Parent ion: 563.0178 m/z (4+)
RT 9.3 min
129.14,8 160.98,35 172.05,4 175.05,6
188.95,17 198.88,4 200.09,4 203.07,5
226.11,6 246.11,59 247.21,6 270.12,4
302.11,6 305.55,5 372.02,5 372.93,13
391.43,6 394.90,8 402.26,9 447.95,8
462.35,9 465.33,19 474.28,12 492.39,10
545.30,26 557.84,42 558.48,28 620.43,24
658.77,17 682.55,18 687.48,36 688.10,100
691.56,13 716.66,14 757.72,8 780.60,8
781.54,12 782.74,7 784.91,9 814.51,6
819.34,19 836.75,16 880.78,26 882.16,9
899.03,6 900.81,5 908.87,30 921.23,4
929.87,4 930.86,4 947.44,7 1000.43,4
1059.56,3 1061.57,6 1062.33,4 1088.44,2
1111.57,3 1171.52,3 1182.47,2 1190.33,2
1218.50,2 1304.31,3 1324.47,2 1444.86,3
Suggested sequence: GMSDVAQEKNKNQEESIDAR
Confidence: 99%
Close rivals: none close
Modifications: none; Formula: C89H149N29O37S; Monoisotopic mass: 2248.0390 Da; Mass error: +1.4 ppm; Matched intensity: 47%; Bond coverage: 11 of 19; Protein: Protein flightless-1 homolog (Flii, Q9JJ28); Location: 448-467; Observed mass: 2248.042 Da; Order not shown by the fragments: G1-M2, A6-E8, K9-K11, E14-S16, I17-D18
Assignments:
129.14,8[?] 160.98,35[a2] 172.05,4[?] 175.05,6[y1]
188.95,17[b2] 198.88,4[?] 200.09,4[?] 203.07,5[?]
226.11,6[?] 246.11,59[y2] 247.21,6[?] 270.12,4[?]
302.11,6[?] 305.55,5[?] 372.02,5[?] 372.93,13[?]
391.43,6[?] 394.90,8[?] 402.26,9[?] 447.95,8[?]
462.35,9[?] 465.33,19[?] 474.28,12[y4] 492.39,10[?]
545.30,26[?] 557.84,42[?] 558.48,28[p-H2O++++] 620.43,24[y16+++]
658.77,17[y17+++] 682.55,18[?] 687.48,36[?] 688.10,100[y18+++]
691.56,13[?] 716.66,14[y12++] 757.72,8[?] 780.60,8[?]
781.54,12[?] 782.74,7[?] 784.91,9[?] 814.51,6[?]
819.34,19[y7] 836.75,16[?] 880.78,26[y15++] 882.16,9[?]
899.03,6[?] 900.81,5[?] 908.87,30[?] 921.23,4[?]
929.87,4[y16++] 930.86,4[?] 947.44,7[y8] 1000.43,4[?]
1059.56,3[?] 1061.57,6[y9] 1062.33,4[?] 1088.44,2[?]
1111.57,3[?] 1171.52,3[?] 1182.47,2[?] 1190.33,2[?]
1218.50,2[?] 1304.31,3[?] 1324.47,2[?] 1444.86,3[?]

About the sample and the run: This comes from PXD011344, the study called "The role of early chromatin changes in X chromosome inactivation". The material is from Mus musculus. Sample conditions: strain: TX1072 female embryonic stem cell line or derived clone; material: embryonic stem cell nuclear extract; extract: anti-FLAG immunoprecipitation, on-bead digest. Digested with trypsin. Mass spectrometer Orbitrap Fusion, fragmentation HCD. Expect fragment mass errors of up to 0.5 m/z.